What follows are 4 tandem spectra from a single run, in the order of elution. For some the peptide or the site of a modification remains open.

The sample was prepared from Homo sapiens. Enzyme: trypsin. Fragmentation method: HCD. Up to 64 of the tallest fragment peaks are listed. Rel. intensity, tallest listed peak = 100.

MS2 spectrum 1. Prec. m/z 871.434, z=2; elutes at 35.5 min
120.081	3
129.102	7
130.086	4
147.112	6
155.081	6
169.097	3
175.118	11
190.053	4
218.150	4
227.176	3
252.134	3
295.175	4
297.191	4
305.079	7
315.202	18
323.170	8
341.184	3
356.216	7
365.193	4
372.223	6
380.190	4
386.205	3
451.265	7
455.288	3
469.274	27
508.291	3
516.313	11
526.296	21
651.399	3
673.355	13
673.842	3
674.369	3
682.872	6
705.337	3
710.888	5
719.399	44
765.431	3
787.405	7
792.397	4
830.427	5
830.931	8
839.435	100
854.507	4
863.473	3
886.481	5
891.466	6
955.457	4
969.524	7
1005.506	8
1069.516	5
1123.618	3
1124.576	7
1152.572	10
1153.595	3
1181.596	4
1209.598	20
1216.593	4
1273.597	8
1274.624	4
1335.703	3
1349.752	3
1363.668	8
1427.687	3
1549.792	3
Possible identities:
1. [Acetyl]-M[Oxidation]DAPRQVVNFGPGPAK | almost certain
PTMs: acetylation on the N-terminus and oxidation on M1
Formula: C76H120N22O23S
Bonds covered: 11 of 15
Neutral mass: 1740.853 Da
Interpreted peaks: [(120.081, "immonium F"), (129.102, "y_1-H2O"), (130.086, "y_1-NH3"), (147.112, "y_1"), (190.053, "b_1"), (218.150, "y_2"), (252.134, "internal PGP"), (297.191, "y_3-H2O"), (305.079, "b_2"), (315.202, "y_3"), (323.170, "internal PGPA"), (372.223, "y_4"), (469.274, "y_5"), (526.296, "y_6"), (673.355, "y_7"), (705.337, "b_13-H2O++"), (710.888, "y_14-NH3++"), (719.399, "y_14++"), (787.405, "y_8"), (792.397, "b_7-CH4SO"), (839.435, "precursor-CH4SO++"), (886.481, "y_9"), (891.466, "b_8-CH4SO"), (955.457, "b_8"), (1005.506, "b_9-CH4SO"), (1069.516, "b_9"), (1152.572, "b_10-CH4SO"), (1209.598, "b_11-CH4SO"), (1216.593, "b_10"), (1273.597, "b_11"), (1349.752, "y_13-NH3"), (1363.668, "b_13-CH4SO"), (1427.687, "b_13")]

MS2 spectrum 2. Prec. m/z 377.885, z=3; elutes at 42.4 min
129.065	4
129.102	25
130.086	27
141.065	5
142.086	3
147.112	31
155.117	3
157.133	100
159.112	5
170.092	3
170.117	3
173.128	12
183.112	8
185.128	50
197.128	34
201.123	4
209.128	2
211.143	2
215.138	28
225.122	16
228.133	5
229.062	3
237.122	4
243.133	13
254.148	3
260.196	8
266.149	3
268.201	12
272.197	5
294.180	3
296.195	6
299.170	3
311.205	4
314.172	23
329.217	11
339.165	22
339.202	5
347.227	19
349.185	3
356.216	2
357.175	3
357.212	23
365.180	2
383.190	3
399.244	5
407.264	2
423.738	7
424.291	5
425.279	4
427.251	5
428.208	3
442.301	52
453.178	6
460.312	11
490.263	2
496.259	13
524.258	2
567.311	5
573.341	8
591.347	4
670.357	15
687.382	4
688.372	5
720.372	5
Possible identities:
1. ALELNMLSLK | almost certain
PTMs: none
Formula: C50H90N12O15S
Bonds covered: 8 of 9
Neutral mass: 1130.633 Da
Interpreted peaks: [(129.102, "y_1-H2O"), (130.086, "y_1-NH3"), (147.112, "y_1"), (157.133, "a_2"), (173.128, "internal LS-CO"), (183.112, "internal LS-H2O"), (185.128, "b_2"), (201.123, "internal LS"), (215.138, "internal LE-CO"), (225.122, "internal LE-H2O"), (228.133, "internal LN"), (243.133, "internal LE"), (260.196, "y_2"), (314.172, "b_3"), (329.217, "y_3-H2O"), (339.165, "internal ELN-H2O"), (347.227, "y_3"), (356.216, "internal LEL"), (357.175, "internal ELN"), (427.251, "b_4"), (442.301, "y_4-H2O"), (460.312, "y_4"), (573.341, "y_5-H2O"), (591.347, "y_5"), (687.382, "y_6-H2O"), (688.372, "y_6-NH3")]

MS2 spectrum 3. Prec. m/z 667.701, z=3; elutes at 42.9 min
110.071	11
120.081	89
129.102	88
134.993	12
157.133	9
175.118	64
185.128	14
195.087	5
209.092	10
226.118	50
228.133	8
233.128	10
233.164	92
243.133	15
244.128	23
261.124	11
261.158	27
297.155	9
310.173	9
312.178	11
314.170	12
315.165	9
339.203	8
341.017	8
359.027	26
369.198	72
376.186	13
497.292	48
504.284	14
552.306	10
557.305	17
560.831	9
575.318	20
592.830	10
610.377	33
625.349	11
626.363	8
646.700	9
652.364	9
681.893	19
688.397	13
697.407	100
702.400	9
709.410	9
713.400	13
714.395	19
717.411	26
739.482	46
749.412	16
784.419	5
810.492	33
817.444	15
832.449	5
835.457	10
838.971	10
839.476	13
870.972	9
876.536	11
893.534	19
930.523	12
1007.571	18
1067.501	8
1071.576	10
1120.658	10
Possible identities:
1. FLDKALELNM[Oxidation]LSLKGHR | almost certain
PTMs: oxidation on M10
Formula: C89H149N25O25S
Bonds covered: 14 of 16
Neutral mass: 2000.081 Da
Interpreted peaks: [(110.071, "immonium H"), (120.081, "immonium F"), (157.133, "internal AL-CO"), (175.118, "y_1"), (185.128, "internal AL"), (195.087, "internal GH"), (228.133, "internal LN"), (233.164, "a_2"), (243.133, "internal LE"), (244.128, "b_4-NH3++"), (261.124, "internal M[Oxidation]L"), (261.158, "b_2"), (312.178, "y_2"), (314.170, "internal ALE"), (315.165, "internal DKA"), (369.198, "y_3"), (376.186, "b_3"), (497.292, "y_4"), (504.284, "b_4"), (557.305, "b_5-H2O"), (560.831, "y_10-CH4SO++"), (575.318, "b_5"), (592.830, "y_10++"), (610.377, "y_5"), (688.397, "b_6"), (697.407, "y_6"), (717.411, "y_13-CH4SO++"), (749.412, "y_13++"), (810.492, "y_7"), (817.444, "b_7"), (838.971, "y_15-CH4SO++"), (839.476, "y_15-CH4SO++ M+1"), (870.972, "y_15++"), (893.534, "y_8-CH4SO"), (930.523, "b_8"), (1007.571, "y_9-CH4SO"), (1071.576, "y_9"), (1120.658, "y_10-CH4SO")]

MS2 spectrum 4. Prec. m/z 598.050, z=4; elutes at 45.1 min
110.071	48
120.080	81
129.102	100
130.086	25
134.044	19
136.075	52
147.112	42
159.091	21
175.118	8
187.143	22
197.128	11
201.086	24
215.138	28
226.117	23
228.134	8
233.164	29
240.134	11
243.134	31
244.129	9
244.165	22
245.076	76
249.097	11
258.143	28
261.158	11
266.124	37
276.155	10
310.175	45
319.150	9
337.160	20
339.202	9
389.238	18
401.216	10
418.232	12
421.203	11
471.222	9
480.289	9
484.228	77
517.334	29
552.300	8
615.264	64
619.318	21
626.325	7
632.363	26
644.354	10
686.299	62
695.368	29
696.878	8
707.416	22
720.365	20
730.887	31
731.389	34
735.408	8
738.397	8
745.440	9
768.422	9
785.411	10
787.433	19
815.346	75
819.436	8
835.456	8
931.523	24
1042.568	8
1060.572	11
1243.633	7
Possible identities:
1. HQAFMAELASNKEWLDKIEK via the M+1 peak | more likely than not
2. HQAFMAELASN[Deamidated]KEWLDKIEK | less likely
A deamidated peptide is hard to tell from a heavier isotope of the unmodified one.
Neutral mass: 2388.171 Da (M+1 peak)
Interpreted peaks, assuming the first: [(110.071, "immonium H"), (120.080, "immonium F"), (129.102, "y_1-H2O"), (130.086, "y_1-NH3"), (147.112, "y_1"), (159.091, "immonium W"), (201.086, "internal AE"), (215.138, "internal EL-CO"), (243.134, "internal EL"), (244.129, "internal DK"), (249.097, "b_2-NH3"), (258.143, "y_2-H2O"), (266.124, "b_2"), (276.155, "y_2"), (319.150, "b_3-H2O"), (337.160, "b_3"), (389.238, "y_3"), (484.228, "b_4"), (517.334, "y_4"), (615.264, "b_5"), (632.363, "y_5"), (686.299, "b_6"), (695.368, "y_11++"), (730.887, "y_12++"), (731.389, "y_12++ M+1"), (745.440, "y_6"), (787.433, "y_13++"), (815.346, "b_7"), (931.523, "y_7"), (1042.568, "y_8-H2O"), (1060.572, "y_8")]